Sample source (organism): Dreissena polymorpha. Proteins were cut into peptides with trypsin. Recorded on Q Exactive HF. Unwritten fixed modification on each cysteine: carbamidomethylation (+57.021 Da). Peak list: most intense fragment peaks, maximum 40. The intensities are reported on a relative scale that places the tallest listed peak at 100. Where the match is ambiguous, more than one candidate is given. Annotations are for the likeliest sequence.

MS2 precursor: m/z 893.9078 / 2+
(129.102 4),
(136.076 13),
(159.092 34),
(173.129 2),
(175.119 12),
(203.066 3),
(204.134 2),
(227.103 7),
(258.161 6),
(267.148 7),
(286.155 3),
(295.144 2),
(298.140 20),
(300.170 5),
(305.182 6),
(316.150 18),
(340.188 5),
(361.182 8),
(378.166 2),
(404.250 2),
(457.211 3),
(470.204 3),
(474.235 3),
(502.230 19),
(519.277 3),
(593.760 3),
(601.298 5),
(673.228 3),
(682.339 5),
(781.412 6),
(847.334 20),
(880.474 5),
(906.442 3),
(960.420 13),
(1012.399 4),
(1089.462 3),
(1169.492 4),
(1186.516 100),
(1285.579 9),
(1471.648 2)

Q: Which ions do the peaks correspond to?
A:
159.09  imm(W)
175.12  y1
203.07  b2
227.10  int(PE)
258.16  int(WV-CO)
286.16  int(WV)
298.14  b3-H2O
300.17  int(IW)
316.15  b3
340.19  int(PEL)
361.18  y3
474.24  a4
502.23  b4
593.76  y10++
601.30  b5
673.23  int(PNCDAD)
847.33  y7
960.42  y8
1089.46  y9
1169.49  y10-NH3
1186.52  y10
1285.58  y11
1471.65  y12

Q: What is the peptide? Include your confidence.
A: DSIWVPELPNCDADR
Certainty: 0.99

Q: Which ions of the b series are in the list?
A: b2, b3, b4 and b5.

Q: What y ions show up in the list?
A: y1, y3, y7, y8, y9, y10, y11 and y12.

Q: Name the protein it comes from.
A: Metalloendopeptidase (DPMN_149958, A0A9D4FCS7), residues 1207 to 1221 (shared; other genes: 1).

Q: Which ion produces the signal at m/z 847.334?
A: m/z 847.334 represents y7, namely the last 7 residues (PNCDADR), charge 1+.